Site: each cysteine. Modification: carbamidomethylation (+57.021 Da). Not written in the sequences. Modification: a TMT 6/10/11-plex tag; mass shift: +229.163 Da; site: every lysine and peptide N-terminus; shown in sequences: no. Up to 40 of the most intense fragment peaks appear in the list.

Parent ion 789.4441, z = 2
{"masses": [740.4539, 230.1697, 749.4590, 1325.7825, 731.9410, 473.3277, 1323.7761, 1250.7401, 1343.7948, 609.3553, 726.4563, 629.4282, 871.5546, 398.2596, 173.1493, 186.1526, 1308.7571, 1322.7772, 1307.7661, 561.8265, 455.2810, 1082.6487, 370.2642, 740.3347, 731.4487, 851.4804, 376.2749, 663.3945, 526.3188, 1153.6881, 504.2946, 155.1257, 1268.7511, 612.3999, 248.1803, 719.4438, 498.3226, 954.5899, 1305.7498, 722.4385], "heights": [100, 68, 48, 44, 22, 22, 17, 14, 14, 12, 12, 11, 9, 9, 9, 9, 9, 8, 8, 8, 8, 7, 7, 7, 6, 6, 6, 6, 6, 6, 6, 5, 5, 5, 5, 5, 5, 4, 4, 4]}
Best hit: PAGAT(ph)LERPK, near certain
Modifications: phosphorylation on T5; Calculated monoisotopic mass: 1576.8744 Da; Precursor mass error: -0.5 ppm; Matched intensity: 53%; Source protein: Receptor tyrosine-protein kinase erbB-2 (ERBB2, P04626); Organism: Homo sapiens
Peaks accounted for: 376.2749: y1; 473.3277: y2; 629.4282: y3; 871.5546: y5; 398.2596: b2; 455.2810: b3; 526.3188: b4; 612.3999: y3-17; 954.5899: y6-98; 1082.6487: y8-98; 1153.6881: y9-98; 609.3553: b5-98; 722.4385: b6-98; 851.4804: b7-98; 504.2946: b8-98^2; 370.2642: a2; 498.3226: a4; 740.4539: precursor-98^2; 230.1697: whole tag

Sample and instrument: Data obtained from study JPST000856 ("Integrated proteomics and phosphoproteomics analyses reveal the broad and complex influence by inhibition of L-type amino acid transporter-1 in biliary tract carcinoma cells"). This one is from Homo sapiens. Conditions of this sample: strain: HuCCT1; material: biliary tract cancer cells; extract: IMAC phosphopeptide enrichment. Digested with trypsin. Data were collected on Q Exactive.